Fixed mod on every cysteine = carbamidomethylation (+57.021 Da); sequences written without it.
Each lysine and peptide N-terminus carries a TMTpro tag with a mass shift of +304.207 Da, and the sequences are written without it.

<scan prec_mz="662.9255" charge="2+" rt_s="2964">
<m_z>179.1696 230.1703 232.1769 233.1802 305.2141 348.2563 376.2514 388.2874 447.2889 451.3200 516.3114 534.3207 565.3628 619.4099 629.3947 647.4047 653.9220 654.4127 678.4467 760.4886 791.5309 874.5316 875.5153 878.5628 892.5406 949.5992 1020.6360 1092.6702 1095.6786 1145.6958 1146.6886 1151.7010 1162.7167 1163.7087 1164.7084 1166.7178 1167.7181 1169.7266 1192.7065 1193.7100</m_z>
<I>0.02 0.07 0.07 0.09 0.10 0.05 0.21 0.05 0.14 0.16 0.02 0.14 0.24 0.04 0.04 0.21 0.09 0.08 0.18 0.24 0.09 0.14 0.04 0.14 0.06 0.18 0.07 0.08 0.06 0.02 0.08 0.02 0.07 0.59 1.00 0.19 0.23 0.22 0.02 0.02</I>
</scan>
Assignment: AASLLNK - 99%
Calculated mass: 1323.8371 Da | Mass error: -0.5 ppm | Matched intensity: 45% | Backbone bonds with an ion: 6 of 6 | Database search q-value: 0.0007 | Protein's organism: Mus musculus | Measured neutral mass: 1323.836 Da
Fragment annotation: whole tag 305.2141 | a1 348.2563 | b1 376.2514 | b2 447.2889 | y1 451.3200 | b3-18 516.3114 | b3 534.3207 | y2 565.3628 | a4 619.4099 | b4-18 629.3947 | b4 647.4047 | p-18^2+ 653.9220 | p-17^2+ 654.4127 | y3 678.4467 | b5 760.4886 | y4 791.5309 | b6 874.5316 | y5 878.5628 | y6 949.5992

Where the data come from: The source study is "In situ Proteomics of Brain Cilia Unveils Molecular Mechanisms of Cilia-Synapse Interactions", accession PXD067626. Material from Mus musculus was analysed. Conditions of this sample: extract: streptavidin-enriched biotinylated proteins; fraction: fraction 10. Cleavage enzyme: trypsin. The data were collected using HCD fragmentation.